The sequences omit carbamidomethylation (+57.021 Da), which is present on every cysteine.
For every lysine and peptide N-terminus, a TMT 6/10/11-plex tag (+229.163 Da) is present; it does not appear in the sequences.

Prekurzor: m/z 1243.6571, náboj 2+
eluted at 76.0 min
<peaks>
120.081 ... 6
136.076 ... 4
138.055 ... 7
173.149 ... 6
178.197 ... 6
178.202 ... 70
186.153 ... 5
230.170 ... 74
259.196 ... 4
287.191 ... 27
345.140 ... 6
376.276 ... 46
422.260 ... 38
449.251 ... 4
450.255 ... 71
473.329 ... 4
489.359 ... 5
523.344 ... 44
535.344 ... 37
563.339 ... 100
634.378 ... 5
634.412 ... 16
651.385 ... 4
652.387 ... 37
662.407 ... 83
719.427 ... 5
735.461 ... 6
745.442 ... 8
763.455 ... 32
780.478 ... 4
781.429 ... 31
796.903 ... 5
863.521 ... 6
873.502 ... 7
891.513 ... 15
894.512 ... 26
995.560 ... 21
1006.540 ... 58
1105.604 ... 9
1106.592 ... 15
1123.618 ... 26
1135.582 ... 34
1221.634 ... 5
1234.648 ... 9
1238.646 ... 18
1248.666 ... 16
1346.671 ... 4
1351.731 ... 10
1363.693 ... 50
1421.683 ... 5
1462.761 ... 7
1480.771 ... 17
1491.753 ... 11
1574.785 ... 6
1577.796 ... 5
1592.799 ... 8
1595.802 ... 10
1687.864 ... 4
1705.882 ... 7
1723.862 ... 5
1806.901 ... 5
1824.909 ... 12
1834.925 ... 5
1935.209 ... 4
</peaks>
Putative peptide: GYLVTQDELDQTLEEFK, secure
Modifications: only the fixed ones; Chemical formula: C106[13C]8H178N22[15N]2O37; Calculated mass: 2485.2994 Da; Error: +0.1 ppm; Intensity explained: 89%; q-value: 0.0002; Source protein: DNA-directed RNA polymerases I, II, and III subunit RPABC1 (Polr2e, Q80UW8); Taxon: Mus musculus; Observed mass: 2485.300 Da
Peak labels: 563.339 b3, 662.407 b4, 230.170 intact tag, 450.255 b2, 1006.540 b7, 1363.693 b10, 376.276 y1, 523.344 y2, 422.260 a2, 535.344 a3, 652.387 y3, 1135.582 b8, 763.455 b5, 781.429 y4, 287.191 b1, 1123.618 y7, 894.512 y5, 995.560 y6, 1238.646 y8, 1480.771 y10, 1248.666 b9, 634.412 a4, 891.513 b6, 1106.592 y7-NH3, 1824.909 y13, 1491.753 b11, 1595.802 y11, 1351.731 y9, 1234.648 precursor-H2O^2+, 1105.604 y7-H2O, 745.442 b5-H2O, 1592.799 b12, 873.502 b6-H2O, 1705.882 b13, 1462.761 y10-H2O, 345.140 TQD internal, 735.461 a5, 863.521 a6, 1574.785 b12-H2O, 120.081 F immonium, 1806.901 y13-H2O, 634.378 y3-H2O, 1834.925 b14, 1577.796 y11-H2O, 1723.862 y12, 1687.864 b13-H2O, 136.076 Y immonium, 1346.671 b10-NH3, 259.196 a1

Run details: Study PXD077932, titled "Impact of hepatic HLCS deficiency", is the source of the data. Material from Mus musculus was analysed. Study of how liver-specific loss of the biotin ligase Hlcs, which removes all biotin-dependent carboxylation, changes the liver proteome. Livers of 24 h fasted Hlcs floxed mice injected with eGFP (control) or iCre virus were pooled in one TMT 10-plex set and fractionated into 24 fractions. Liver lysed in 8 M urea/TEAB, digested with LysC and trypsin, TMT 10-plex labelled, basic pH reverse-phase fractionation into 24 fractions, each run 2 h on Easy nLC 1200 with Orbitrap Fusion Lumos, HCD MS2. Recorded for this sample: run type: fraction series; material: liver; genotype: Hlcs floxed; time: 24 h fasted; tmt mix: eGFP-injected control and iCre-injected Hlcs liver knockout; fraction: 13. Enzyme: trypsin. Spectra were recorded on Orbitrap Fusion Lumos using HCD fragmentation.